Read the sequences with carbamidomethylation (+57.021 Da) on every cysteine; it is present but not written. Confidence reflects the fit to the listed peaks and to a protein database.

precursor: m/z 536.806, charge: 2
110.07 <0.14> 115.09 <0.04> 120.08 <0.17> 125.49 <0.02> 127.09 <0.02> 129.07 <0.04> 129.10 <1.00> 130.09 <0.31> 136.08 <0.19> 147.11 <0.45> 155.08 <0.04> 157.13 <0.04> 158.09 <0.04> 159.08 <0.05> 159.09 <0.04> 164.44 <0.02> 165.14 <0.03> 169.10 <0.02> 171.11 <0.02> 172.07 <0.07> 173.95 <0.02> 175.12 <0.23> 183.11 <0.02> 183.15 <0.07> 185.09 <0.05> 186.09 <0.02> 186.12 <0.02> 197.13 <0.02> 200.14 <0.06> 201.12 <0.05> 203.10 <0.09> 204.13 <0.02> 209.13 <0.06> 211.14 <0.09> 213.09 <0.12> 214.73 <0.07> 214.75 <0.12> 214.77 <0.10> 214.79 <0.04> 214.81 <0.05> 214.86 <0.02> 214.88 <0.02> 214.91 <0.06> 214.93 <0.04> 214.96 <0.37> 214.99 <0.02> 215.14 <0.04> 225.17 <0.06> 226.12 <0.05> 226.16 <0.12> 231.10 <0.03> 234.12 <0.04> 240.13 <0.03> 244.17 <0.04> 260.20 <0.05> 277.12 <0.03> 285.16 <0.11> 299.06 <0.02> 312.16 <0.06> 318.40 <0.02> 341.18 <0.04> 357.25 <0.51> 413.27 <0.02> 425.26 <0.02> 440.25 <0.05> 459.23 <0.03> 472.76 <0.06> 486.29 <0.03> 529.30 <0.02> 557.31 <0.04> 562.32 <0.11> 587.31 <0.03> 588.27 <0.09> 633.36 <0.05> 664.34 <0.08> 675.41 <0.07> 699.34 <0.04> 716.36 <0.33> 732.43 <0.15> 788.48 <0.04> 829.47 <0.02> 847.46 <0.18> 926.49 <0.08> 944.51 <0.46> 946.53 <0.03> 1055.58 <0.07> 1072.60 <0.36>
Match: KPDVFEPLK
Certainty: 0.99
Other candidates: none
Elemental formula: C51H81N11O14 | Monoisotopic mass: 1071.5964 Da | Matched intensity: 58% | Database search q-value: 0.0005 | Source protein: Carbonic anhydrase (LOC100834303, A0A0Q3GCH7) | Location: 97-105 | Protein's organism: Brachypodium distachyon | Precursor neutral mass: 1071.597 Da
Marked peaks:
Imm-F 120.08
y1-H2O 129.10
y1-NH3 130.09
y1 147.11
b2-NH3 209.13
b2 226.16
y2 260.20
b5-H2O^2 285.16
internal-PDV 312.16
b3 341.18
y3 357.25
b4 440.25
internal-PDVF 459.23
y8^2 472.76
y4 486.29
b5 587.31
internal-PDVFE 588.27
y5 633.36
b6-NH3 699.34
b6 716.36
y6 732.43
y7 847.46
b8 926.49
y8 944.51
parent 1072.60

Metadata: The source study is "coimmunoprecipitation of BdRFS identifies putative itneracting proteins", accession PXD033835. Species sampled: Brachypodium distachyon. Sample details: material: leaf; health: healthy; extract: co-immunoprecipitation eluate, in-gel trypsin digest. The sample was digested using trypsin. The spectra were recorded on Q Exactive HF. These are deconvoluted peaks, so an ion of higher charge, the precursor included, can appear at its 1+ m/z.